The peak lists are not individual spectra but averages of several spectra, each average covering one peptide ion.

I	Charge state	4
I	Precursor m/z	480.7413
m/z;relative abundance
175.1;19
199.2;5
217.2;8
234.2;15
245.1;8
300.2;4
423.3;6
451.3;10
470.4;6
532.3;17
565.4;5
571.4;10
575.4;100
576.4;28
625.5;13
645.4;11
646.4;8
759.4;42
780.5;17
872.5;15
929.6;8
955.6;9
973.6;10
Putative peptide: GHHAEIGGITPGSMPPFSK
Estimated probability: 90%
PTMs: none
Chemical formula: C85H130N24O25S
Monoisotopic mass: 1918.9360 Da
Intensity explained: 71%
Cleavages seen: 6 of 18
Residues the ladder does not order: G1-E5, G7-I9, P11-M14, P15-F17, S18-K19
Peak annotations: y2-NH3+ (217.2), y2+ (234.2), b5+ (532.3), y5+ (575.4), y5+ 13C (576.4), b6+ (645.4), b8+ or y15++ (759.4), b9+ (872.5), y9-H2O+ (929.6), b10-H2O+ (955.6), b10+ (973.6)

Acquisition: Source organism: Zea mays. Fragmentation method: HCD. Fragment m/z values are accurate only to about 0.5.